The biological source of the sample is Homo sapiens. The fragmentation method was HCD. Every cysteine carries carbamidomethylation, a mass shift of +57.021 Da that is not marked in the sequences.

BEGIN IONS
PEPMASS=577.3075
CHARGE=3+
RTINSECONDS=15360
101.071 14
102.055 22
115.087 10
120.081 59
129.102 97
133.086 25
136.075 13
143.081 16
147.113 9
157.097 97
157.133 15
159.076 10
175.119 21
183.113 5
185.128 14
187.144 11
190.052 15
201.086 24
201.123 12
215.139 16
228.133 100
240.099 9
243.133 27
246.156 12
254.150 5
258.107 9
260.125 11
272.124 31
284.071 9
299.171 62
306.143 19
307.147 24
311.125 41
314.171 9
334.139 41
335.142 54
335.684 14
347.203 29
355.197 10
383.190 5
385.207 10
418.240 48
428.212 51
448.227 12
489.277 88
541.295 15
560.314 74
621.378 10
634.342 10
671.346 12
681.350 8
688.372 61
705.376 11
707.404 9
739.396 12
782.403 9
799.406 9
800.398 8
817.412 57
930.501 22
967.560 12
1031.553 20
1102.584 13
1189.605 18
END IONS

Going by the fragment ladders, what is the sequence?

Neutral precursor mass: 1728.901 Da, from m/z 577.3075 at charge 3+.

With water plus a proton (19.018) as the starting point, the y ladder from the C-terminus reads:
y1 175.119: +156.101 = R
y2 246.156: +71.037 = A
y3 347.203: +101.047 = T
y4 418.240: +71.037 = A
y5 489.277: +71.037 = A
y6 560.314: +71.037 = A
y7 688.372: +128.058 = Q
y8 817.412: +129.040 = E
y9 930.501: +113.089 = L/I
y10 1031.553: +101.052 = T
y11 1102.584: +71.031 = A
y12 1189.605: +87.021 = S
Subtracting the last y ion from MH+: 540.30 = residues left unassigned

The b-ion series, read from the N-terminus, with a start of 1.007 (one proton):
b 157.097: +156.090 = a gap consistent with R, or G + V
b 228.133: +71.036 = A
b 299.171: +71.038 = A
b 428.212: +129.041 = E
b 541.295: +113.083 = L/I

That gives [156.090 Da]AAELSATLEQAAATAR; these steps do not settle the rest. Any L could be I.

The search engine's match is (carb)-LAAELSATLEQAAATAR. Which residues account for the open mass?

156.090 Da is (carb)-L, whose residues add up to 156.090.
Its calculated mass is 1728.901 Da, and the precursor gives 1728.901.

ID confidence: 99%
Peak identities: y1 (175.119); y2 (246.156); y3 (347.203); y4 (418.240); y5 (489.277); y6 (560.314); y7 (688.372); y8 (817.412); y9 (930.501); y10 (1031.553); y11 (1102.584); y12 (1189.605); b1 (157.097); b2 (228.133); b3 (299.171); b4 (428.212); b5 (541.295); y7-NH3 (671.346); y7-H2O^2+ (335.684); y8-H2O (799.406); b7-H2O (681.350); b8-H2O (782.403); a1 (129.102); int. AA-CO (115.087); int. AA (143.081); int. SA (159.076); int. LS-H2O (183.113); int. TL-CO (187.144); int. AE (201.086); int. LS (201.123); int. TL (215.139); int. EQ-H2O (240.099); int. EL (243.133); int. EQ (258.107); int. SAT (260.125); int. AAE (272.124); int. AEL (314.171); int. AAEL (385.207); Imm-Q (101.071); Imm-E (102.055)